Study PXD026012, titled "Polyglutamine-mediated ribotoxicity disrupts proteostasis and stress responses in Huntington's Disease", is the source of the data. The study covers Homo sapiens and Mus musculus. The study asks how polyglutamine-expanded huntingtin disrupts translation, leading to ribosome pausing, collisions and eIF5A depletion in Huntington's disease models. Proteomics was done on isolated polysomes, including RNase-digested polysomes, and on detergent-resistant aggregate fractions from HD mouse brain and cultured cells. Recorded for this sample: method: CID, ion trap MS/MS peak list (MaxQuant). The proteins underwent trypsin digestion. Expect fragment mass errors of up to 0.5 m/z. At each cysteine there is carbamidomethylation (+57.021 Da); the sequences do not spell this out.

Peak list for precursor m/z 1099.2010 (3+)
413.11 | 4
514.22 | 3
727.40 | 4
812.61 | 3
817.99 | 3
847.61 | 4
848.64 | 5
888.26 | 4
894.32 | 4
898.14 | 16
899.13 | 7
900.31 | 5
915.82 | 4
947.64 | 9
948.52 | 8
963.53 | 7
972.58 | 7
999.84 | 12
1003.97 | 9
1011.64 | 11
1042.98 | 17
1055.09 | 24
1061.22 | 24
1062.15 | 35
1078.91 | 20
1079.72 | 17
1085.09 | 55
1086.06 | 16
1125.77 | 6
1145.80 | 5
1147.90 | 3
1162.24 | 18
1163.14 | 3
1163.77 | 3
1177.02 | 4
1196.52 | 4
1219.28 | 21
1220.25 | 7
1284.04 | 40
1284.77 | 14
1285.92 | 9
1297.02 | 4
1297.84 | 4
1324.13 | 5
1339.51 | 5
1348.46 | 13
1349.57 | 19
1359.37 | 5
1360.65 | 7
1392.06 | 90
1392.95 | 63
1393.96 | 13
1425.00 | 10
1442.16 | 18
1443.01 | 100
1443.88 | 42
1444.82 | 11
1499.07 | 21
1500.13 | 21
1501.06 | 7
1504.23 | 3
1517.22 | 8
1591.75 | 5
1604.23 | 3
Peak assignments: 847.61 (y15++); 898.14 (y16++ +T); 947.64 (y17++ +V); 1003.97 (y18++ +L); 1219.28 (y22++); 1284.04 (y23++ +E); 1348.46 (y24++ +E); 1392.06 (y25++ +S); 1442.16 (y26++ +T); 1499.07 (y27++ +L); 999.84 (y27+++); 1061.22 (y29+++ +GQ); 413.11 (b4); 514.22 (b5 +T); 963.53 (b18++)
Possible peptides:
* [+43.0058]-AGQLTSEEDTLTLVTADHSHVFSFGGYTLR [35%]
* another sequence or form [65%]
Precursor neutral mass: 3294.581 Da